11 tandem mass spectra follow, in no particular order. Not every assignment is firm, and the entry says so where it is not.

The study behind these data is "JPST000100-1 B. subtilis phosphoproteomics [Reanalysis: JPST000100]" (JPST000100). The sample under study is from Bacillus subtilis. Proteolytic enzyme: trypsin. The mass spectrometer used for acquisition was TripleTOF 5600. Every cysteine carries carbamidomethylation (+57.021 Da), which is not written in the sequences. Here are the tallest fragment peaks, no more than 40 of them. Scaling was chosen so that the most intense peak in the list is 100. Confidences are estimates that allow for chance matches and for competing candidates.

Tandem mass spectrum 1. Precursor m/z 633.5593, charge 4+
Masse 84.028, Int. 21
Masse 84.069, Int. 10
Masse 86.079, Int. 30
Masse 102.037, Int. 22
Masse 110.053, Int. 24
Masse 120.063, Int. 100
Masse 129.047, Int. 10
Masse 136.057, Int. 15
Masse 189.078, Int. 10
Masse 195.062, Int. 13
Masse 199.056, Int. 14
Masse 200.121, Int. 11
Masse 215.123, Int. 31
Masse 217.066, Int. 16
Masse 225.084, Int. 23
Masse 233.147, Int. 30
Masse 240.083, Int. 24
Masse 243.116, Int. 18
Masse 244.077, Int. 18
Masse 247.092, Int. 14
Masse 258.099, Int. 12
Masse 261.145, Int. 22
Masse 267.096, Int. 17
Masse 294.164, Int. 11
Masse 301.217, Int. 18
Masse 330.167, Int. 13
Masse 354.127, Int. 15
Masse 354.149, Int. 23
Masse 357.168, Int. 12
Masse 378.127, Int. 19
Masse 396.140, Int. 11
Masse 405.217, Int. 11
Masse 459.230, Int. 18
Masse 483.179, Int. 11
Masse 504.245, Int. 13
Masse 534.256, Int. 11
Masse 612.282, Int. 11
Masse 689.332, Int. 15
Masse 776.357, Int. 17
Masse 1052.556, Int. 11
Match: FLENLFSEQEIEYLSHEEFK, probability 60% or something unlisted, probability 40%
Peak labels: {"689.33": "y5", "776.36": "y6", "504.25": "b4", "405.22": "y3-H2O", "534.26": "y4-H2O"}

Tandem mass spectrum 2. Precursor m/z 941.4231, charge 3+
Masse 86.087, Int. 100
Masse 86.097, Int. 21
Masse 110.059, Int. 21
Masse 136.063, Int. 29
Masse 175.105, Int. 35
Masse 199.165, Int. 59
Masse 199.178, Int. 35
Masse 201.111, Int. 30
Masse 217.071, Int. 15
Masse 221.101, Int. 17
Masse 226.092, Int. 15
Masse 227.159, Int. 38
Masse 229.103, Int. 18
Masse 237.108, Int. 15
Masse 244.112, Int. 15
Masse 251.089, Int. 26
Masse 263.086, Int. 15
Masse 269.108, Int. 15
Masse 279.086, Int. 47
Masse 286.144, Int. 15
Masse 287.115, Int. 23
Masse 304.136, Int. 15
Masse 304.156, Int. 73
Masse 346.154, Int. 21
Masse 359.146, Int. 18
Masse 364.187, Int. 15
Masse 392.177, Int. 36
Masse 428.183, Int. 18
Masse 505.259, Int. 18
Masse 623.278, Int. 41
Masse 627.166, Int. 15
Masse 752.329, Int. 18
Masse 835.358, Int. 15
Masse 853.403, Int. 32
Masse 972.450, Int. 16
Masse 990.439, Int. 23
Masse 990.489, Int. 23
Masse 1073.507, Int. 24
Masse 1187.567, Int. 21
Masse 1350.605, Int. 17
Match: IIYDIESDSGVDTYNM[Oxidation]HTEGFDER, probability 60% or something unlisted, probability 40%
Peak labels: {"304.16": "y2", "623.28": "y5", "752.33": "y6", "990.44": "y8", "505.26": "b4", "835.36": "y7-H2O", "199.18": "a2", "86.10": "immonium L/I"}

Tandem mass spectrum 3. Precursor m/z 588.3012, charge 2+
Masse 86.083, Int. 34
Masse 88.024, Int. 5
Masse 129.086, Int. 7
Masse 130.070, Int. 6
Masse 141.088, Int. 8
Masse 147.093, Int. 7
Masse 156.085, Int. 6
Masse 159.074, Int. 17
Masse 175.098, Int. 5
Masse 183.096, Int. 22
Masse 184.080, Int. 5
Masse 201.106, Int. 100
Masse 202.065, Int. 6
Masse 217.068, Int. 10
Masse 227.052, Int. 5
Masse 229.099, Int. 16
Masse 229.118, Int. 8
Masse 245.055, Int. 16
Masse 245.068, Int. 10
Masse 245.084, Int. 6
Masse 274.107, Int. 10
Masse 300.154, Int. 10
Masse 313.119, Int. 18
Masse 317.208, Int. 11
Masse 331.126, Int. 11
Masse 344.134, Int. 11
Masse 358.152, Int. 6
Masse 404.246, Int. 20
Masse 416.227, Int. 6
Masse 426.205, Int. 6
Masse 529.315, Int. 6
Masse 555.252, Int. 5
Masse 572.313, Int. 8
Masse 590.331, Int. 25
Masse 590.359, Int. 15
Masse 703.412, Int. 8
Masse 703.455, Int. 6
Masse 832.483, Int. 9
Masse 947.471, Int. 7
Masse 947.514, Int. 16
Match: DLDEIWSGIK, probability 90%
Peak labels: {"404.25": "y4", "590.33": "y5", "703.41": "y6", "947.47": "y8", "229.12": "b2", "572.31": "y5-H2O"}

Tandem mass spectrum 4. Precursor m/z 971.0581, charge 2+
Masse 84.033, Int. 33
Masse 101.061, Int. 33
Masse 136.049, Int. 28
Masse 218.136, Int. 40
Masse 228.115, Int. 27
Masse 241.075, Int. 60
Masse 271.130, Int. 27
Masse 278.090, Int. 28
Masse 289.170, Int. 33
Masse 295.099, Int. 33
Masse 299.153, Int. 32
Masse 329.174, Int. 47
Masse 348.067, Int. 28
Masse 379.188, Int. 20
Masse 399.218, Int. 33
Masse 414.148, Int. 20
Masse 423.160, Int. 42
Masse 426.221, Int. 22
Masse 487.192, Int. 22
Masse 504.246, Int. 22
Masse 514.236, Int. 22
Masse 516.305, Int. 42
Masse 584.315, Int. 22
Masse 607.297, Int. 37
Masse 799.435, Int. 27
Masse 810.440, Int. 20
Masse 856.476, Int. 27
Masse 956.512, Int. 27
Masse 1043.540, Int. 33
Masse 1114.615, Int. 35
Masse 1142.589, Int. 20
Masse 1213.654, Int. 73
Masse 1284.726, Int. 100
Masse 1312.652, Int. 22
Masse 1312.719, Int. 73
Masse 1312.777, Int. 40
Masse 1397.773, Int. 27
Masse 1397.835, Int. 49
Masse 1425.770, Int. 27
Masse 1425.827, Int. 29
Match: EVEEALRESVAVIVQAAK, probability 60% or something unlisted, probability 40%
Peak labels: {"516.31": "y5", "487.19": "b4", "607.30": "b11++", "1312.65": "b12"}

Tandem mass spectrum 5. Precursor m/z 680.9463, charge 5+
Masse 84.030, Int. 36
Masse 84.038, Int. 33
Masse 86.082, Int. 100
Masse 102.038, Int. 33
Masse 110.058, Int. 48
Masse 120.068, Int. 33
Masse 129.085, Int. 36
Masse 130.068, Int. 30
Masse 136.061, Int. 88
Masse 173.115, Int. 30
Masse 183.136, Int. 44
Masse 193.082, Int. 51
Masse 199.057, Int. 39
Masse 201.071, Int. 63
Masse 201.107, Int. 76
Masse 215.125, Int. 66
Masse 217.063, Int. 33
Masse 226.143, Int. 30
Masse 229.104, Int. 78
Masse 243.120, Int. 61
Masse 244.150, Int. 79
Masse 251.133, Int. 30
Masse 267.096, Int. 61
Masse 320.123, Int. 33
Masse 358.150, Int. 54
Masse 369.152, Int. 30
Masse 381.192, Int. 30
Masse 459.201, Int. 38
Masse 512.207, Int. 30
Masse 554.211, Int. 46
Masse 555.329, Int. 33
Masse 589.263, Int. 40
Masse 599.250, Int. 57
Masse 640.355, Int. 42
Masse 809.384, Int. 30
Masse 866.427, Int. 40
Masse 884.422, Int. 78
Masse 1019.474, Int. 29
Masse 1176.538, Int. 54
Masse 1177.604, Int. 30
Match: EDERSPLGYELAVTDIEVIHEATDYPITPK, probability 60% or something unlisted, probability 40%
Peak labels: {"1177.60": "y21++", "884.42": "b8", "1176.54": "b10", "512.21": "b4-H2O", "599.25": "b5-H2O", "809.38": "b7-H2O"}

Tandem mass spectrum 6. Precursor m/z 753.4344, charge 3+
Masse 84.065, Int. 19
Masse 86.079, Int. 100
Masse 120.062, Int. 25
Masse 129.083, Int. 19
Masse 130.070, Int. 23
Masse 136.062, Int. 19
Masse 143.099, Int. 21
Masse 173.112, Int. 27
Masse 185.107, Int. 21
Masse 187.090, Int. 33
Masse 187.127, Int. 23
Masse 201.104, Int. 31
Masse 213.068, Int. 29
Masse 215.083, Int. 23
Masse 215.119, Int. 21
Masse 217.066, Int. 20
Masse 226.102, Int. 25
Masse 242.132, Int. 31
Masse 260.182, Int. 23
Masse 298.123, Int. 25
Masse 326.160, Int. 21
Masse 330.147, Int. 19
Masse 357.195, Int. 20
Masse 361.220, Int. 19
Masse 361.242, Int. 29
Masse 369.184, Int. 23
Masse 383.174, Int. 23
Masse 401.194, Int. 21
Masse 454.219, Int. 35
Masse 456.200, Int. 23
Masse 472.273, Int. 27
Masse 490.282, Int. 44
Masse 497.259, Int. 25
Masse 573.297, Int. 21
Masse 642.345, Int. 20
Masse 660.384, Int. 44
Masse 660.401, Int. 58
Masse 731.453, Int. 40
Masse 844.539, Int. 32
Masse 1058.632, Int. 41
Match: VSGITDLSLNSIDVLAGIETLK, probability 60% or something unlisted, probability 40%
Peak labels: {"361.24": "y3", "490.28": "y4", "660.40": "y6", "573.30": "b6", "472.27": "y4-H2O"}

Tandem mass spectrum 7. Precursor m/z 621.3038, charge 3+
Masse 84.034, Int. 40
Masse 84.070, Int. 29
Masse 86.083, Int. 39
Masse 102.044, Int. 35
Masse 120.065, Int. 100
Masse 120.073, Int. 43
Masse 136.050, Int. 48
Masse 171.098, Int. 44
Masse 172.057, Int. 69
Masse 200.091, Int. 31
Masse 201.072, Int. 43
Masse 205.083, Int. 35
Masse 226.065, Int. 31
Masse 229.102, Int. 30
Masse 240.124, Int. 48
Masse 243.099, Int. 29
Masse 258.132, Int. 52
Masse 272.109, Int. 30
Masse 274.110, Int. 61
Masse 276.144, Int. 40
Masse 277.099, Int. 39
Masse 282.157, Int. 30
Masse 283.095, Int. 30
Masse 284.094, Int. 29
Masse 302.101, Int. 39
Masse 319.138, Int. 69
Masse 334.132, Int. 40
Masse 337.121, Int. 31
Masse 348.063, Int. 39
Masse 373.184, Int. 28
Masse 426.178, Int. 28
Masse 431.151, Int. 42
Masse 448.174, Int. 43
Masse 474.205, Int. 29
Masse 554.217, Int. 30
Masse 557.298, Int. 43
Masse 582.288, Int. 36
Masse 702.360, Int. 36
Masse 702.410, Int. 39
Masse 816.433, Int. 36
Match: NGFEVVAEAENGAQAVEK, probability 60% or something unlisted, probability 40%
Peak labels: {"816.43": "y8", "319.14": "b3", "448.17": "b4", "557.30": "y5-NH3", "431.15": "b4-NH3"}

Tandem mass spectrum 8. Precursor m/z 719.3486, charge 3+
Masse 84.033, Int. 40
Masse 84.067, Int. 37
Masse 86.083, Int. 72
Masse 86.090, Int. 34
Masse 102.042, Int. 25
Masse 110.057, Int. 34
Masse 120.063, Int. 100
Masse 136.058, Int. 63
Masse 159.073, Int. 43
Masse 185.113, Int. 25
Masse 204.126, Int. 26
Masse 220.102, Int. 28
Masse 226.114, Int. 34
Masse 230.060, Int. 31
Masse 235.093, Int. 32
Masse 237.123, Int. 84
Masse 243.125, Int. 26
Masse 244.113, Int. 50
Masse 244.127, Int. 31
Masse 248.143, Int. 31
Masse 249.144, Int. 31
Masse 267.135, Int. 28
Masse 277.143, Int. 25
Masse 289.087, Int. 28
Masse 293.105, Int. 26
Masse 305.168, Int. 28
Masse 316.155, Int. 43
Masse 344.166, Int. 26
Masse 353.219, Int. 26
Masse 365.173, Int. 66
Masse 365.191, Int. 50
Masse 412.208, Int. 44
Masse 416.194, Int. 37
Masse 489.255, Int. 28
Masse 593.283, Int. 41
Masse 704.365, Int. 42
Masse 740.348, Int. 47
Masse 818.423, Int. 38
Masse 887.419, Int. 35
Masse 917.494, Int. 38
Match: FSVLALGDSSYEFFCQTGK, probability 60% or something unlisted, probability 40%
Peak labels: {"593.28": "y5", "740.35": "y6", "887.42": "y7"}

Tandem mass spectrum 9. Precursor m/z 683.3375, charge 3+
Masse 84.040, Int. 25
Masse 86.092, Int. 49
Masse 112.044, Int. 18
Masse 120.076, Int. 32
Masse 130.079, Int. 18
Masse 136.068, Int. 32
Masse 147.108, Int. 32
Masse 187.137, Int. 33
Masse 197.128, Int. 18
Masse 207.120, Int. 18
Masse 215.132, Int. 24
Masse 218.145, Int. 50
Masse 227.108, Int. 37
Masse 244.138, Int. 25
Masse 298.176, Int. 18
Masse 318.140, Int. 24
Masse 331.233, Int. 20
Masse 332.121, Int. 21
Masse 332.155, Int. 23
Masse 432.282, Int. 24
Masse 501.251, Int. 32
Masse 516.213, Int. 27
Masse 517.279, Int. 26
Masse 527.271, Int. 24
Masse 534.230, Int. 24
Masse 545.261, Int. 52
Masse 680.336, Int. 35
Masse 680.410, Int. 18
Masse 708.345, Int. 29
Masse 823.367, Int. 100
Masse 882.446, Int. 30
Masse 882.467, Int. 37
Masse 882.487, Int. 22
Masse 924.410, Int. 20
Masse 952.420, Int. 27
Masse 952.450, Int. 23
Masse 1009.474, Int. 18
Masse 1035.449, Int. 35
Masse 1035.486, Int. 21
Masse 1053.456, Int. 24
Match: SREATYDETIDSFTTIAK, probability 99%
Peak labels: {"331.23": "y3", "432.28": "y4", "680.41": "y6", "882.47": "y8", "244.14": "b2", "545.26": "b5", "708.35": "b6", "823.37": "b7", "952.42": "b8", "1053.46": "b9", "527.27": "b5-H2O", "1035.45": "b9-H2O", "517.28": "a5", "680.34": "a6", "924.41": "a8"}

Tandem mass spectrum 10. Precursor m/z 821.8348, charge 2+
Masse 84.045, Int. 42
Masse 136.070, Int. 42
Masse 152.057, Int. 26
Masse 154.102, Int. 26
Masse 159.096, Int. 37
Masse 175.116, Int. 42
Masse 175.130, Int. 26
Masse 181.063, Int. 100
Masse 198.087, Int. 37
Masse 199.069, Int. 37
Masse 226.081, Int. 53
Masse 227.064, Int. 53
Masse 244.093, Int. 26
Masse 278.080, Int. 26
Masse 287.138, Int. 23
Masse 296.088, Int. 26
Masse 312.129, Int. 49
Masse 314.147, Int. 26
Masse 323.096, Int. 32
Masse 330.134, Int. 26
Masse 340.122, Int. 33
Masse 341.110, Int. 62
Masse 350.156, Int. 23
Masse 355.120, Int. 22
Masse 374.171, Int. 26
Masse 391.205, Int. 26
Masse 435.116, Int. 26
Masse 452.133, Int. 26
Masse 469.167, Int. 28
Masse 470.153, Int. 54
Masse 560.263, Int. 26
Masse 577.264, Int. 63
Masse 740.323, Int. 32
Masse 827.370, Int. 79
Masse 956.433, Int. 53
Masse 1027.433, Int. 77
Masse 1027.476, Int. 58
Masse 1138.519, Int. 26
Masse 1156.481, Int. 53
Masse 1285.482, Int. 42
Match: QDNEEAESYWSER, probability 99%
Peak labels: {"175.12": "y1", "577.26": "y4", "740.32": "y5", "827.37": "y6", "1027.43": "y8", "1156.48": "y9", "244.09": "b2", "226.08": "b2-H2O", "227.06": "b2-NH3", "340.12": "b3-H2O", "341.11": "b3-NH3", "469.17": "b4-H2O", "470.15": "b4-NH3", "330.13": "a3"}

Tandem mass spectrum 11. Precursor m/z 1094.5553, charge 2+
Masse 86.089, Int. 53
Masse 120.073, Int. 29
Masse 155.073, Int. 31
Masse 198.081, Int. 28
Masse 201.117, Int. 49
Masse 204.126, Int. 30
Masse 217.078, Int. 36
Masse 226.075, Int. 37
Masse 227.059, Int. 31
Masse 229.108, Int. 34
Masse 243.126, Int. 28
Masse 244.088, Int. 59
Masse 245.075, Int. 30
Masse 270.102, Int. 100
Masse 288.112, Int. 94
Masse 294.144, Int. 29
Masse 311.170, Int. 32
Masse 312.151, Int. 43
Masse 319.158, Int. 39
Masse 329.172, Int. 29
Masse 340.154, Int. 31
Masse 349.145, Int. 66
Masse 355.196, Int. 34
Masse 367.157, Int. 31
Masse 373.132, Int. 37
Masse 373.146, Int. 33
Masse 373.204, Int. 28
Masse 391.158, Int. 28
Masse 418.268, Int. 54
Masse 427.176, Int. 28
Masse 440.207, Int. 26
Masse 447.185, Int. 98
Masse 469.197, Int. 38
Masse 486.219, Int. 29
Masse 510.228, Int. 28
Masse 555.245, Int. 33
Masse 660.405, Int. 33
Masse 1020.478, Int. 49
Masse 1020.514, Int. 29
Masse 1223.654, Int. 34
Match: [Gln->pyro-Glu]-QAPSFDQLSTEVEILETGIK, probability 60% or something unlisted, probability 40%
Peak labels: {"418.27": "y4", "660.41": "y6", "367.16": "b4", "349.15": "b4-H2O"}